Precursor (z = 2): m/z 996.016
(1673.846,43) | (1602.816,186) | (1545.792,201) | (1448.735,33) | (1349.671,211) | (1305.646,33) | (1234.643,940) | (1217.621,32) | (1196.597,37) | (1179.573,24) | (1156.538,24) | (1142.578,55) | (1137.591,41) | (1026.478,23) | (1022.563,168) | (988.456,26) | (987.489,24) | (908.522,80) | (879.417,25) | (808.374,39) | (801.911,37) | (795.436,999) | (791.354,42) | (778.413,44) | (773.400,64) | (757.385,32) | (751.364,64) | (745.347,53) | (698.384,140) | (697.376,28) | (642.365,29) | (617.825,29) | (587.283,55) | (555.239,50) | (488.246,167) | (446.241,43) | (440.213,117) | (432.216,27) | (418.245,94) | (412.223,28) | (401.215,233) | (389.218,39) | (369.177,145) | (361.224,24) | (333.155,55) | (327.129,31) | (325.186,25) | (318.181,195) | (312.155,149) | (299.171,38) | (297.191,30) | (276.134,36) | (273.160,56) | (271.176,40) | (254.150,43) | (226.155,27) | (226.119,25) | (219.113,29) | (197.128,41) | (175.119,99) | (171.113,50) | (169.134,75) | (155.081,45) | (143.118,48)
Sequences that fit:
- GIFAGPVDPDNLPPLSPER - 0.99
Modifications: none | Elemental formula: C90H139N23O28 | Monoisotopic mass: 1990.0160 Da | Backbone bonds with an ion: 15 of 18 | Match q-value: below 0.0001 | Organism: Frankia alni | Precursor neutral mass: 1990.017 Da | Residues whose order the peaks leave open: G1-I2, P14-L15, P17-E18
Peak identities: a2 at 143.118 | internal GP at 155.081 | internal PV-CO at 169.134 | b2 at 171.113 | y1 at 175.119 | internal PV at 197.128 | internal FA at 219.113 | internal AGP at 226.119 | internal GPV at 254.150 | internal FAG at 276.134 | internal PVD at 312.155 | b3 at 318.181 | internal NLP at 325.186 | internal PDN at 327.129 | a4 at 361.224 | internal GPVD at 369.177 | b4 at 389.218 | y3 at 401.215 | a5 at 418.245 | internal PDNL at 440.213 | b5 at 446.241 | y4 at 488.246 | y11++ at 617.825 | b7 at 642.365 | y6 at 698.384 | b8 at 757.385 | y14++ at 773.400 | y7-NH3 at 778.413 | y7 at 795.436 | y15++ at 801.911 | y8 at 908.522 | y9 at 1022.563 | y10 at 1137.591 | b12-NH3 at 1179.573 | b12 at 1196.597 | y11-NH3 at 1217.621 | y11 at 1234.643 | y12 at 1349.671 | y13 at 1448.735 | y14 at 1545.792 | y15 at 1602.816 | y16 at 1673.846

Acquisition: Taxonomy: Frankia alni ACN14a. Recorded for this sample: strain: ACN14a. The sample was digested using trypsin. Tandem mass spectra were obtained on Q Exactive.